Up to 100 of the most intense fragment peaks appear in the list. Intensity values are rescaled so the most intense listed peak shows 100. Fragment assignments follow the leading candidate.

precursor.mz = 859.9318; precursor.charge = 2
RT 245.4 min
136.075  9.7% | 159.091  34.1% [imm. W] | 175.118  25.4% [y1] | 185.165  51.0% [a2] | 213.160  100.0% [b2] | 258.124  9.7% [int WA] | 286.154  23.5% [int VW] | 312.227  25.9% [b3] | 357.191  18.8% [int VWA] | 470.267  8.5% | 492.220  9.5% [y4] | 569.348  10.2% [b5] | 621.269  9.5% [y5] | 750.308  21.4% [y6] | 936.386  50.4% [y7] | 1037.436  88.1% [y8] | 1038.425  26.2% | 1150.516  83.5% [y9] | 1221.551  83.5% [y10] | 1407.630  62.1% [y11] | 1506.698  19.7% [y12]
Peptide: LVVWALTWEEAMDR
Est. probability: 99%
Chemical formula: C79H119N19O22S
Theoretical neutral mass: 1717.8498 Da
Explained intensity: 94%
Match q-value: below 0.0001
Protein: Biotin carboxylase (pycA, Q88C36)
Protein positions: 387-400
Species: Pseudomonas putida
Order not fixed by the main ion series: L1-V2, A11-D13

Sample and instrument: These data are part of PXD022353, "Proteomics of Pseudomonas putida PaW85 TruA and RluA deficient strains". The specimen is from Pseudomonas putida KT2440. Sample details: strain: PaW85 (KT2440 isogenic); material: whole cells; genotype: rluA deletion; medium: M9 glucose + casamino acids; time: mid-log phase. enzyme=trypsin. The peptides were measured on LTQ Orbitrap XL.